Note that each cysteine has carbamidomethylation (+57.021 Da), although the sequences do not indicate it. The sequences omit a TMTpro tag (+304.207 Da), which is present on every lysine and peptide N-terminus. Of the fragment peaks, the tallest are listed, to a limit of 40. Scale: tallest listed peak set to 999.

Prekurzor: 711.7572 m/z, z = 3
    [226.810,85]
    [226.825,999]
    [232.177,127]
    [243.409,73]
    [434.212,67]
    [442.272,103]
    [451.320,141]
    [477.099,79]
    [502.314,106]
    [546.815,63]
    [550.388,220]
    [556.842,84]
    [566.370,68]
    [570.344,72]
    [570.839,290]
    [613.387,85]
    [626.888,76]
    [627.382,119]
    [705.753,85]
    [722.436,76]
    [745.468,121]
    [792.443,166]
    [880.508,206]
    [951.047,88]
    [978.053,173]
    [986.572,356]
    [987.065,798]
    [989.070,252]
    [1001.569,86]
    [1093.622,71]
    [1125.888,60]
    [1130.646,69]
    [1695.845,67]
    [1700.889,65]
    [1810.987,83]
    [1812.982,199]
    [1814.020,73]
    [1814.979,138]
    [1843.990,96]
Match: HKEHLGTGDVK (99%)
Mods: only the fixed ones; Calculated monoisotopic mass: 2132.2524 Da; Error: -1.2 ppm; Share of listed intensity explained: 26%; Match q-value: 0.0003; Measured neutral mass: 2132.250 Da; Residues whose order the peaks leave open: K2-E3, G6-T7, G8-D9
What each peak is: 570.839 -> b4++, 550.388 -> y2+, 880.508 -> y6+, 792.443 -> b9++, 451.320 -> y1+, 627.382 -> b5++, 502.314 -> b3++, 442.272 -> b1+, 705.753 -> parent-H2O+++, 722.436 -> y4+, 1130.646 -> y8+

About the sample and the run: The proteins were cleaved with trypsin. Acquired on Orbitrap Fusion Lumos.